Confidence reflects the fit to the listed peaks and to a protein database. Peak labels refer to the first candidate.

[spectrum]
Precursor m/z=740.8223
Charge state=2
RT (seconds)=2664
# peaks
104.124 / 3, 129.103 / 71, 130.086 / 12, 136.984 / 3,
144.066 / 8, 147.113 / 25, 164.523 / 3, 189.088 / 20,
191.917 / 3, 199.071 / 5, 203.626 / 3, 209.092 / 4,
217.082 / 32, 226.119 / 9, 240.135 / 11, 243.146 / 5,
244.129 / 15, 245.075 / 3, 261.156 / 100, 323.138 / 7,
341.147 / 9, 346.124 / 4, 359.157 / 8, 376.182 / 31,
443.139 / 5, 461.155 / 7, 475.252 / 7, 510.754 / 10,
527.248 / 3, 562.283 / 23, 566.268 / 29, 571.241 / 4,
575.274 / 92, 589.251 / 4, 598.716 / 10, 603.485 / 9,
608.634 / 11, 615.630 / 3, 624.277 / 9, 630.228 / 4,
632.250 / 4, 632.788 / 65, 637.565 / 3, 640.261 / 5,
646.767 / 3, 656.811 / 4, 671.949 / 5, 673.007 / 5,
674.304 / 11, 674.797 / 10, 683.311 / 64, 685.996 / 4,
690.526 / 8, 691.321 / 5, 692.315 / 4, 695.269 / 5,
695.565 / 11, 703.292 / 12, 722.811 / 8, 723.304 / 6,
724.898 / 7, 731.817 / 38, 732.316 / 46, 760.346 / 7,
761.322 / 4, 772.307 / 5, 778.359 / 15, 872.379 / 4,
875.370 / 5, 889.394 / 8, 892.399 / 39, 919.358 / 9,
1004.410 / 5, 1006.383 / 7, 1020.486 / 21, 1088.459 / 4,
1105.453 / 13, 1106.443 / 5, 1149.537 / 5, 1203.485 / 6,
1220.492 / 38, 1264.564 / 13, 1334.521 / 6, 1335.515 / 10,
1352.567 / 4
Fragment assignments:
y1	147.113
y2	261.156
y3	376.182
y4	475.252
y5	562.283
y6	691.321
y7	778.359
y8	892.399
y9	1020.486
y9 2+	510.754
y10	1149.537
y10 2+	575.274
y11	1264.564
y11 2+	632.788
y12 2+	683.311
b2	217.082
b4	461.155
b5	589.251
b6	703.292
b8	919.358
b9	1006.383
b10	1105.453
b11	1220.492
b12	1334.521
y1-H2O	129.103
y1-NH3	130.086
y2-H2O	243.146
y2-NH3	244.129
y3-NH3	359.157
y6-NH3	674.304
y7-H2O	760.346
y7-NH3	761.322
y8-NH3	875.370
y10-H2O 2+	566.268
y11-NH3 2+	624.277
y12-NH3 2+	674.797
b2-H2O	199.071
b4-H2O	443.139
b5-H2O	571.241
b7-H2O	772.307
a2	189.088
parent-H2O 2+	731.817
parent-NH3 2+	732.316
int. N[+0.9840]E	245.075
int. TN[+0.9840]E	346.124
b12 iso1	1335.515
Plausible peptides:
* DTN[+0.9840]EKNSESVDNK, probability 0.99
Chemical formula: C57H93N17O29
Theoretical neutral mass: 1479.6325 Da
Precursor error: -1.7 ppm
Share of listed intensity explained: 82%
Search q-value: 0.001
Organism: Saccharomyces cerevisiae

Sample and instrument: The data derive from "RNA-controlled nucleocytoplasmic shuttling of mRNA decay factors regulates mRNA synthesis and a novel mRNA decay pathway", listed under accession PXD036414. organism=Saccharomyces cerevisiae. Experimental condition: treatment: anti-FLAG pull-down (bait Xrn1-FLAG); extract: SDS-PAGE in-gel tryptic digest. Protein digestion was performed with trypsin. The mass spectrometer used was Q Exactive, with HCD as the fragmentation method.